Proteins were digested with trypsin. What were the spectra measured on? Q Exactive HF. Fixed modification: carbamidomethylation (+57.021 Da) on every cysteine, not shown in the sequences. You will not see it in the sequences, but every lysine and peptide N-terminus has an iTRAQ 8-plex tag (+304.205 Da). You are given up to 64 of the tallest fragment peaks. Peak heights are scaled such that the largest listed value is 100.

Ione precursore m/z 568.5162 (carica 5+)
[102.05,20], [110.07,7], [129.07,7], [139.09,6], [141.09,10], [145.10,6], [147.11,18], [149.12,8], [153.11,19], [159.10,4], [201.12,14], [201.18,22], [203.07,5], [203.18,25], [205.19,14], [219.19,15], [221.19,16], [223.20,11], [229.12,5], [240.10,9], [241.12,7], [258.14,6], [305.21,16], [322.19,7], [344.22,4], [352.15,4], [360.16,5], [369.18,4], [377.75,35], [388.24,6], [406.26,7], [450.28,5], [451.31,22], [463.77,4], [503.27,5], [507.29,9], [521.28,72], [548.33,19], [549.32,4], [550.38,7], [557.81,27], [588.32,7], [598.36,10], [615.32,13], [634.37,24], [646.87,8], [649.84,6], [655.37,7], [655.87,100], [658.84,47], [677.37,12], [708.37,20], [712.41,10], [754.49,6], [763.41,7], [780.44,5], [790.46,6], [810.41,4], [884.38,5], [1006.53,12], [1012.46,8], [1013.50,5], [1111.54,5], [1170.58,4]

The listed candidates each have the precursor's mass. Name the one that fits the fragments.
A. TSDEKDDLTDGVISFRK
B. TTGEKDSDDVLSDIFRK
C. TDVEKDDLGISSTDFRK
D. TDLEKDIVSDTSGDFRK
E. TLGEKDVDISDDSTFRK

Choice D (TDLEKDIVSDTSGDFRK). How many b and y ions does each candidate match? 4 for A, 4 for B, 5 for C, 16 for D and 5 for E.

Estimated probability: 99%
Peak labels: imm. E (102.05), internal DL-CO (201.12), internal SD (203.07), internal DL (229.12), y3^2 (377.75), b1 (406.26), y1 (451.31), y5^2 (463.77), b2-H2O (503.27), y6^2 (507.29), b2 (521.28), internal KD (548.33), y7^2 (557.81), b5^2 (598.36), y8^2 (615.32), b3 (634.37), b6-H2O^2 (646.87), y9-H2O^2 (649.84), b6^2 (655.87), y9^2 (658.84), internal EKD (677.37), y10^2 (708.37), b7^2 (712.41), y3 (754.49), b4 (763.41), internal DLEK (790.46)